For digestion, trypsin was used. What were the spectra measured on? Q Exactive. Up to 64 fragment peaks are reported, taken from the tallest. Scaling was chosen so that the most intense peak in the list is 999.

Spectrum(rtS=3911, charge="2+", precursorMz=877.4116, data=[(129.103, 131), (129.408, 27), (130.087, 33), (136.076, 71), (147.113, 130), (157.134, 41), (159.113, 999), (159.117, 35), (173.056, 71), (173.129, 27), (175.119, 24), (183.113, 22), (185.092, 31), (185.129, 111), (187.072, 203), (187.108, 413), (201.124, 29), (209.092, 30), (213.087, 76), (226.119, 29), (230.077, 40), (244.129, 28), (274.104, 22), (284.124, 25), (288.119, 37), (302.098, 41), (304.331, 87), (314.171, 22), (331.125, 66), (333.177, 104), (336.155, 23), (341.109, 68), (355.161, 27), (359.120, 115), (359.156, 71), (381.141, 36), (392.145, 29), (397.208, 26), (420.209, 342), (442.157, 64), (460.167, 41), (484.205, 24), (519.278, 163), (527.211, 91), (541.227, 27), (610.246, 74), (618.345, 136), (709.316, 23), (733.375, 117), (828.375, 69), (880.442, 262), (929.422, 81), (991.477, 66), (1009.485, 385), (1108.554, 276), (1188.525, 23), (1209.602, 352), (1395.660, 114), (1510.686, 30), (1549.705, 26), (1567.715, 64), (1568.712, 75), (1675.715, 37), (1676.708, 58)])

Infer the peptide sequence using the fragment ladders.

The uncharged mass of the precursor at m/z 877.4116 (2+) is 1752.809 Da.

The y-ion series, read from the C-terminus, with a start of 19.018 (water plus a proton):
y1 147.113: +128.095 = K
y 333.177: +186.064 = a gap that may be W, or A + D, or E + G (this step gives no order)
y 420.209: +87.032 = S
y 519.278: +99.069 = V
y 618.345: +99.067 = V
y 733.375: +115.030 = D
y 880.442: +147.067 = F
y 1009.485: +129.043 = E
y 1108.554: +99.069 = V
y 1209.602: +101.048 = T
y 1395.660: +186.058 = a gap that may be A + D, or E + G (this step gives no order)
y 1510.686: +115.026 = D
y 1567.715: +57.029 = G
Remainder from the last y ion to MH+: 186.10 = a gap that may be S + V (this step gives no order)

In the b series, reading runs from the N-terminus and begins at a proton (1.007):
b2 187.108: +186.101 = a gap that may be S + V (this step gives no order)
b3 244.129: +57.021 = G
b4 359.156: +115.027 = D

That gives <gap 186.101>GD<gap 186.058>TVEFDVVS<gap 186.064>K; these steps do not settle the rest.

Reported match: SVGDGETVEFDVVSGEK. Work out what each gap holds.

SV weighs 186.100, for the gap of 186.101.
GE weighs 186.064, for the gap of 186.058.
GE weighs 186.064, for the gap of 186.064.
Its calculated mass is 1752.805 Da, and the precursor gives 1752.809.

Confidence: high, 99%
Assigned peaks: 129.103 -> y(1)-H2O | 130.087 -> y(1)-NH3 | 147.113 -> y(1) | 159.113 -> a(2) | 173.056 -> internal GD | 173.129 -> internal TV-CO | 183.113 -> internal TV-H2O | 187.072 -> internal GE | 187.108 -> b(2) | 201.124 -> internal TV | 226.119 -> b(3)-H2O | 230.077 -> internal GDG | 244.129 -> b(3) | 274.104 -> internal SGE | 288.119 -> internal GET | 302.098 -> internal DGE | 314.171 -> internal DVV | 333.177 -> y(3) | 359.120 -> internal GDGE | 359.156 -> b(4) | 392.145 -> internal EFD | 420.209 -> y(4) | 519.278 -> y(5) | 527.211 -> b(6)-H2O | 618.345 -> y(6) | 733.375 -> y(7) | 880.442 -> y(8) | 991.477 -> y(9)-H2O | 1009.485 -> y(9) | 1108.554 -> y(10) | 1209.602 -> y(11) | 1395.660 -> y(13) | 1510.686 -> y(14) | 1549.705 -> y(15)-H2O | 1567.715 -> y(15) | 1568.712 -> y(15) isotope